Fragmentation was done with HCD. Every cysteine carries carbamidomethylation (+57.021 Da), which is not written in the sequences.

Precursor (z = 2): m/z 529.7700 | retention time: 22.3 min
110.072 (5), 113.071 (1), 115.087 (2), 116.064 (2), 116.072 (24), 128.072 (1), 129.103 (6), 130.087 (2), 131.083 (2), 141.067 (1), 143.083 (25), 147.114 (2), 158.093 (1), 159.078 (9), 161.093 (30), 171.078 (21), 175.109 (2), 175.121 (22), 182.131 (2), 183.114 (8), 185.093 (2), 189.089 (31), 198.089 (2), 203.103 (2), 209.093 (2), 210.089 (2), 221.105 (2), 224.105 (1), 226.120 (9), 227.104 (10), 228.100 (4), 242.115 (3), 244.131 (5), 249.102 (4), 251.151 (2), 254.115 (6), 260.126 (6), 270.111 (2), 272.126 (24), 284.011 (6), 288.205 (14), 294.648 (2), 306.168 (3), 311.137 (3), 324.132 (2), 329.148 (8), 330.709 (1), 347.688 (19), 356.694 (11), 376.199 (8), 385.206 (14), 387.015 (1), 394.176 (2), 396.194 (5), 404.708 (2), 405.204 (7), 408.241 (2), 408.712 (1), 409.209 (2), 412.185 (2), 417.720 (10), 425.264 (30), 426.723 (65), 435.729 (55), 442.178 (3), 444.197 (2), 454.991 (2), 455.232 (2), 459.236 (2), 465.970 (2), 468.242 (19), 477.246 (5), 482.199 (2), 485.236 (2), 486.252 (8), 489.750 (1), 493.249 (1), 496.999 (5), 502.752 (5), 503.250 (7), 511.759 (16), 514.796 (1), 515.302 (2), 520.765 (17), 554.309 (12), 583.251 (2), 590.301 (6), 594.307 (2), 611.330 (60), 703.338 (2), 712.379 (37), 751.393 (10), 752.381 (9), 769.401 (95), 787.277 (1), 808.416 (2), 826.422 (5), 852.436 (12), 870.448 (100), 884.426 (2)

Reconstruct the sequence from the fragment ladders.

The uncharged mass of the precursor at m/z 529.7700 (2+) is 1057.525 Da.

y series, reading in from the C-terminus, initial value water plus a proton (19.018):
y1 175.121: +156.103 = R
y2 288.205: +113.084 = L/I
y3 425.264: +137.059 = H
y4 554.309: +129.045 = E
y5 611.330: +57.021 = G
y6 712.379: +101.049 = T
y7 769.401: +57.022 = G
y8 870.448: +101.047 = T
MH+ minus the last y ion: 188.08 = possibly S + T

The steps fix (188.08 Da)TGTGEHLR, where a mass stands for residues that they leave open. Read L as L or I.

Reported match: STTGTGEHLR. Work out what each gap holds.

ST accounts for the 188.08 gap (calc. 188.080).
The peptide's calculated mass is 1057.515 Da.

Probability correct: 0.99
Fragment matches: 110.072 -> immonium H; 131.083 -> internal TG-CO; 141.067 -> internal TG-H2O; 158.093 -> y1-NH3; 159.078 -> internal TG; 161.093 -> a2; 171.078 -> b2-H2O; 175.109 -> internal TT-CO; 175.121 -> y1; 185.093 -> internal TT-H2O; 189.089 -> b2; 203.103 -> internal TT; 242.115 -> internal TTG-H2O; 251.151 -> internal HL; 260.126 -> internal TTG; 272.126 -> b3-H2O; 288.205 -> y2; 306.168 -> y5²⁺; 324.132 -> internal GEH; 329.148 -> b4-H2O; 347.688 -> y6-H2O²⁺; 356.694 -> y6²⁺; 376.199 -> y7-H2O²⁺; 385.206 -> y7²⁺; 408.241 -> y3-NH3; 425.264 -> y3; 426.723 -> y8-H2O²⁺; 435.729 -> y8²⁺; 477.246 -> y9-H2O²⁺; 486.252 -> y9²⁺; 520.765 -> p-H2O²⁺; 554.309 -> y4; 594.307 -> y5-NH3; 611.330 -> y5; 712.379 -> y6; 751.393 -> y7-H2O; 752.381 -> y7-NH3; 769.401 -> y7; 852.436 -> y8-H2O; 870.448 -> y8